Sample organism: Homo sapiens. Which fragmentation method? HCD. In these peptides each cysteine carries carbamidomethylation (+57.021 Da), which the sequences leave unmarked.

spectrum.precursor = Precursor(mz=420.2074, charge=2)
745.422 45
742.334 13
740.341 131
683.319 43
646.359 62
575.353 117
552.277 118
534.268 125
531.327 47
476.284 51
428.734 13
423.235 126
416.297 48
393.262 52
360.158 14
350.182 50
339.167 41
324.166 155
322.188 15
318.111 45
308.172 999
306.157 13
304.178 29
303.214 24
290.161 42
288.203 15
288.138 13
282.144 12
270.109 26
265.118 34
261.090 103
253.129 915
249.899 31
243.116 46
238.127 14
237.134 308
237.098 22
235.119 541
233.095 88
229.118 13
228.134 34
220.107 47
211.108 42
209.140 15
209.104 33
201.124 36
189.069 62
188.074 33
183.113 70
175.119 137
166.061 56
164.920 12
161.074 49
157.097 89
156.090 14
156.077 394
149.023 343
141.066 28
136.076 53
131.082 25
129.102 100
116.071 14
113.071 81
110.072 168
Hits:
- VGMEVAPH	99%
Formula: C36H58N10O11S
Theoretical neutral mass: 838.4007 Da
Mass error: -0.6 ppm
Precursor neutral mass: 838.400 Da
Fragment ions:
- 156.077: y1
- 253.129: y2
- 324.166: y3
- 423.235: y4
- 552.277: y5
- 683.319: y6
- 740.341: y7
- 157.097: b2
- 288.138: b3
- 235.119: y2-H2O
- 306.157: y3-H2O
- 534.268: y5-H2O
- 129.102: a2
- 318.111: internal GME
- 360.158: internal MEV
- 110.072: immonium H